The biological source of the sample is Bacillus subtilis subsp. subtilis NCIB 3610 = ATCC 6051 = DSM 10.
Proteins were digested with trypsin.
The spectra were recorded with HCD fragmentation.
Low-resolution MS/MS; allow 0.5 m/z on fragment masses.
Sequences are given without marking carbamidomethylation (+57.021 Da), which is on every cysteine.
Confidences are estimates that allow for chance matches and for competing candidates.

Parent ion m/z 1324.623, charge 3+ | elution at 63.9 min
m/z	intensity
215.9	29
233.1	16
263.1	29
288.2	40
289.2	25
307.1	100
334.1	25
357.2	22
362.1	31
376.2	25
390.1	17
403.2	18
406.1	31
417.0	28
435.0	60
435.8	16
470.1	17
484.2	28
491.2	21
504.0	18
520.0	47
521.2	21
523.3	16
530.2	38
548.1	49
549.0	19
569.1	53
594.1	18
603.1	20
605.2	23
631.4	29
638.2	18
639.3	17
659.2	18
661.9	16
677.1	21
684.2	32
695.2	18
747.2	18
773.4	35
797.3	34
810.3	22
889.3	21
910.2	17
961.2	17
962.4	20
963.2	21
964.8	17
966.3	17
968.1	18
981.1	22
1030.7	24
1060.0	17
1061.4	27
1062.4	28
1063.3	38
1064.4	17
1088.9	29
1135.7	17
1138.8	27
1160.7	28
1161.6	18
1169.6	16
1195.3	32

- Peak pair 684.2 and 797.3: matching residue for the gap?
  A difference of 113.1 is observed; it matches leucine or isoleucine (L/I), residue mass 113.1.

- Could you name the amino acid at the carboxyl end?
  Lysine, i.e. K.

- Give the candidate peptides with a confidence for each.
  {"TADM[Oxidation]LFDNGVLTCEITGGEIFVHPNANEILDYVCK": "high"}

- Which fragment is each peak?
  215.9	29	?
233.1	16	?
263.1	29	?
288.2	40	?
289.2	25	?
307.1	100	y(2)
334.1	25	?
357.2	22	?
362.1	31	?
376.2	25	?
390.1	17	?
403.2	18	?
406.1	31	y(3)
417.0	28	b(4)-H2O
435.0	60	b(4)
435.8	16	?
470.1	17	?
484.2	28	?
491.2	21	?
504.0	18	?
520.0	47	?
521.2	21	?
523.3	16	?
530.2	38	?
548.1	49	b(5)
549.0	19	b(5) iso1
569.1	53	y(4)
594.1	18	?
603.1	20	?
605.2	23	?
631.4	29	?
638.2	18	?
639.3	17	?
659.2	18	?
661.9	16	?
677.1	21	?
684.2	32	y(5)
695.2	18	b(6)
747.2	18	?
773.4	35	?
797.3	34	y(6)
810.3	22	b(7)
889.3	21	?
910.2	17	?
961.2	17	?
962.4	20	?
963.2	21	?
964.8	17	?
966.3	17	y(16)(2+)
968.1	18	?
981.1	22	b(9)
1030.7	24	?
1060.0	17	?
1061.4	27	?
1062.4	28	b(10)-H2O
1063.3	38	b(10)-NH3
1064.4	17	b(10)-NH3 iso1
1088.9	29	?
1135.7	17	?
1138.8	27	y(20)(2+)
1160.7	28	?
1161.6	18	?
1169.6	16	?
1195.3	32	y(21)(2+)

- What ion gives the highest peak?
  The peak at m/z 307.1 is y(2): the last 2 residues (CK), charge 1+.

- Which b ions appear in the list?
  b4, b5, b6, b7 and b9.

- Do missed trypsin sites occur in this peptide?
  None present.